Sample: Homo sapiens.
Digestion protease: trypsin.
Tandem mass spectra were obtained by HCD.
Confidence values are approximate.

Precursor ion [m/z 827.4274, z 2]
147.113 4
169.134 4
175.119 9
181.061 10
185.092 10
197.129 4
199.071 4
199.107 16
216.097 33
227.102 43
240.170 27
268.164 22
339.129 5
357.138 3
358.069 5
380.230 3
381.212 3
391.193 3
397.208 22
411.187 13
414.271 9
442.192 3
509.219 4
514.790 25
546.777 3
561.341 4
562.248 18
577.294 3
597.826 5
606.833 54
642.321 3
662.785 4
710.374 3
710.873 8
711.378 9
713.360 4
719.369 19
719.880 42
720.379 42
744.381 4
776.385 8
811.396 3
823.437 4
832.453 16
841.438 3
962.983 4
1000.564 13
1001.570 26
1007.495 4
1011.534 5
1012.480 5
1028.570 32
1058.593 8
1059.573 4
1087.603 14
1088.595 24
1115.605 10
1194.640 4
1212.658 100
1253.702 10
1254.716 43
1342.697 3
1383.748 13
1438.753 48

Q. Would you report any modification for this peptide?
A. Yes, record deamidation on Q14.

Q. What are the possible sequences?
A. SQPEPSPVLSQLSQ(+0.98)R
Confidence: strong, 95%

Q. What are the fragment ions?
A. 169.134 [int. PV-CO] | 175.119 [y1] | 185.092 [int. PS] | 197.129 [int. PV] | 199.071 [b2-NH3] | 199.107 [int. PE-CO] | 216.097 [b2] | 227.102 [int. PE] | 381.212 [int. PSPV] | 391.193 [y3] | 411.187 [int. PEPS] | 442.192 [b4] | 514.790 [y9++] | 597.826 [y11-H2O++] | 606.833 [y11++] | 710.873 [y13-H2O++] | 711.378 [y13-H2O++ iso1] | 719.369 [y6] | 719.880 [y13++] | 720.379 [y13++ iso1] | 832.453 [y7] | 1028.570 [y9] | 1115.605 [y10] | 1194.640 [y11-H2O] | 1212.658 [y11] | 1438.753 [y13]

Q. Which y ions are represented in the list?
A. y1, y3, y6, y7, y9, y10, y11 and y13.